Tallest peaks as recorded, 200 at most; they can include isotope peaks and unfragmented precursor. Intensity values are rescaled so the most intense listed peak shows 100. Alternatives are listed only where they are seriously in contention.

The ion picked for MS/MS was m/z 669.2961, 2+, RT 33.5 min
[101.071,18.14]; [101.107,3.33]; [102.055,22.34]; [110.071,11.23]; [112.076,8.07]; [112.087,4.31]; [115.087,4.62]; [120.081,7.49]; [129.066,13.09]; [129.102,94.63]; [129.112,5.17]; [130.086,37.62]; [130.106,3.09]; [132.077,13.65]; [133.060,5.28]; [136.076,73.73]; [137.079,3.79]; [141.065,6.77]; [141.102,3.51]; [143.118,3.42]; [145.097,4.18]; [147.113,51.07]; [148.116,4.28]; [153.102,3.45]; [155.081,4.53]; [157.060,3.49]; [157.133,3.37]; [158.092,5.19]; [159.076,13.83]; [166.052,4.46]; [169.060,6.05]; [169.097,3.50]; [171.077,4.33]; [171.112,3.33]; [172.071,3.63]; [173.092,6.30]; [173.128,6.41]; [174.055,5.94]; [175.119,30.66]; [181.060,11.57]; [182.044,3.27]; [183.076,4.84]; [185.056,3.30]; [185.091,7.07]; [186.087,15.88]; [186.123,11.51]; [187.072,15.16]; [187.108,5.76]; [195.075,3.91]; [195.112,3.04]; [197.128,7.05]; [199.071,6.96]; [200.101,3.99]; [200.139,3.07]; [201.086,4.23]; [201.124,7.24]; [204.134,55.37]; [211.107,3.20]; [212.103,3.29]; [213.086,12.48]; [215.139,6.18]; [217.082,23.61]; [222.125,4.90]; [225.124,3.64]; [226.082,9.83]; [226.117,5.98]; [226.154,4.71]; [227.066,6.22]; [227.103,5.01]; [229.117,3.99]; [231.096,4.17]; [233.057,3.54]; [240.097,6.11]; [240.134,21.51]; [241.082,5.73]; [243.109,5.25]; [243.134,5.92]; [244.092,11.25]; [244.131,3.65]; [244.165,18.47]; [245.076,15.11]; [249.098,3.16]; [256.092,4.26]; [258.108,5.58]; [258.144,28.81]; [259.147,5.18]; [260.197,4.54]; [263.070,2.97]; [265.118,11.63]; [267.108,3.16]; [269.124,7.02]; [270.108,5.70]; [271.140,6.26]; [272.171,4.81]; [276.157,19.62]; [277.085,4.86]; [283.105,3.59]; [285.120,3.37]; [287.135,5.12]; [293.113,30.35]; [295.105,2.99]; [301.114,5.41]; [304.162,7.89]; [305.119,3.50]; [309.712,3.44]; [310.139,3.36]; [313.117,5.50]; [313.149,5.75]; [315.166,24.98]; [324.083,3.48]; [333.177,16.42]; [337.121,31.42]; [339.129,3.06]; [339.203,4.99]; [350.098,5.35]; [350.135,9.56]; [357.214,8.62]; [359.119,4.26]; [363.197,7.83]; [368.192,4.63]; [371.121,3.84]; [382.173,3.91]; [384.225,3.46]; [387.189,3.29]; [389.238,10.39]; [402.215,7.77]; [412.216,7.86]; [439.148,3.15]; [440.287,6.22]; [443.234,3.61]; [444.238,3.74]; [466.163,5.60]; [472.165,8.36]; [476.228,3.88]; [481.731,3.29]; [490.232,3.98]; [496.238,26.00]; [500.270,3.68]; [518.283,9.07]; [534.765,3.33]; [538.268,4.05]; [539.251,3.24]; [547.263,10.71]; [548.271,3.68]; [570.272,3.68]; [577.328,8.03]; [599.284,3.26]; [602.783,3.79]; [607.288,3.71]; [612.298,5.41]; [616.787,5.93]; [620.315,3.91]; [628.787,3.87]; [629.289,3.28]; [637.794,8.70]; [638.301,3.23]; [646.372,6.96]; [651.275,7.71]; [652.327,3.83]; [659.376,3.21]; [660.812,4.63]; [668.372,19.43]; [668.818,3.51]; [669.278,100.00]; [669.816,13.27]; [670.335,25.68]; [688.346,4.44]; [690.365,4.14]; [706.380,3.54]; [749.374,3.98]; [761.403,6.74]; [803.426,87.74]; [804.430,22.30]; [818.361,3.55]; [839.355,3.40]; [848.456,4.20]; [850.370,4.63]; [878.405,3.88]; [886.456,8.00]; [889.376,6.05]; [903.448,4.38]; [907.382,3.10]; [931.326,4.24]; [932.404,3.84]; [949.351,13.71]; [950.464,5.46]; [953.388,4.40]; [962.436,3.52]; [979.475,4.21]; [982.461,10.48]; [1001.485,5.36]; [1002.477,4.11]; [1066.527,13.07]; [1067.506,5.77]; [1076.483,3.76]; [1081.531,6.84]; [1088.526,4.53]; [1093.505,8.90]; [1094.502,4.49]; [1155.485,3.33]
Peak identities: 101.107 is K immonium | 102.055 is E immonium | 129.102 is y1-H2O | 130.086 is y1-NH3 | 130.106 is y1-H2O+i | 147.113 is y1 | 148.116 is y1+i | 217.082 is a2 | 227.066 is b2-H2O | 245.076 is b2 | 258.144 is y2-H2O | 259.147 is y2-H2O+i | 276.157 is y2 | 359.119 is b3 | 389.238 is y3 | 481.731 is y7-NH3(2+) | 490.232 is y7(2+) | 500.270 is y4-H2O | 518.283 is y4 | 547.263 is y8(2+) | 602.783 is y9-H2O(2+) | 646.372 is y5 | 761.403 is y6 | 931.326 is b7-H2O | 949.351 is b7 | 962.436 is y7-NH3 | 979.475 is y7 | 1076.483 is y8-NH3 | 1093.505 is y8 | 1094.502 is y8+i
Suggested sequence: DENW(+31.99)DKEIEK
Match probability: 90%
Elemental formula: C56H84N14O24
Calculated monoisotopic mass: 1336.5783 Da
Mass error: -0.5 ppm
Bonds covered: 8 of 9
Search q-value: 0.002
Protein match: Synapse-associated protein 1 (SYAP1, Q96A49)
Residues: 337-346
Species: Homo sapiens

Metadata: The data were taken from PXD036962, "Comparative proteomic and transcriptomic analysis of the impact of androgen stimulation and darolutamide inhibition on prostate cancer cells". The sample was prepared from Homo sapiens. Recorded for this sample: strain: VCaP; material: prostate cancer cell line. The peptides come from proteins digested with trypsin. Spectra were recorded on Q Exactive Plus using HCD fragmentation.